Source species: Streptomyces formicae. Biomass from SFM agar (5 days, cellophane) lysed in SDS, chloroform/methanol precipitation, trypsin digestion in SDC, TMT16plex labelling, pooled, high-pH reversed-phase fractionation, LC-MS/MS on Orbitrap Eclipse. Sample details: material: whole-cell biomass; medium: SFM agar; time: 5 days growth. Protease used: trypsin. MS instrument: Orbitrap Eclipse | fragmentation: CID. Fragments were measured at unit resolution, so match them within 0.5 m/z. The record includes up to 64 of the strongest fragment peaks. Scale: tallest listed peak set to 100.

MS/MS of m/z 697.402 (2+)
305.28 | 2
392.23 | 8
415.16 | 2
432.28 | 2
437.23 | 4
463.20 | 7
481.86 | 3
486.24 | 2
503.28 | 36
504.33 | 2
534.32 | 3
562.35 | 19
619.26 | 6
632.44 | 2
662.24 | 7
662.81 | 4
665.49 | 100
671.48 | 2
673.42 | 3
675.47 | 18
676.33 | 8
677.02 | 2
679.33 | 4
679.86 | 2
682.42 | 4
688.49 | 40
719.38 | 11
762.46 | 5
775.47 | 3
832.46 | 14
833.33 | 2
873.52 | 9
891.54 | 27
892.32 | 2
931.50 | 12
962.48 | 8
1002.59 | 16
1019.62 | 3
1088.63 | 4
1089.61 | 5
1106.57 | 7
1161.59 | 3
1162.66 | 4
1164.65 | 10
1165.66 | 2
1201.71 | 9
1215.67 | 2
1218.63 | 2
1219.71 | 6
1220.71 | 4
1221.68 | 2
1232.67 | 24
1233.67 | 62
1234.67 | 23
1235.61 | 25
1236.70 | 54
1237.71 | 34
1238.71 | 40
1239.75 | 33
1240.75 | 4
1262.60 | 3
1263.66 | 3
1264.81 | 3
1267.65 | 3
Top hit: [+304.2071]-SAVISEAGSLR (confidence 0.99)
Mods: a TMTpro tag on the N-terminus | Chemical formula: C53[13C]7H105N15[15N]2O20 | Theoretical neutral mass: 1392.7897 Da | Matched intensity: 37% | Neutral mass: 1392.789 Da | Order taken from the database: none
Annotated peaks: {"b1": 392.23, "y4": 432.28, "b2": 463.20, "y5-17": 486.24, "y5": 503.28, "y5 iso1": 504.33, "a3": 534.32, "b3": 562.35, "y6": 632.44, "b4": 675.47, "b4 iso1": 676.33, "precursor-18(2+)": 688.49, "y7": 719.38, "b5": 762.46, "y8": 832.46, "y8 iso1": 833.33, "b6-18": 873.52, "b6": 891.54, "y9": 931.50, "b7": 962.48, "y10": 1002.59, "b8": 1019.62, "b9-18": 1088.63, "b9-17": 1089.61, "b9": 1106.57, "b10-18": 1201.71, "b10": 1219.71, "b10 iso1": 1220.71}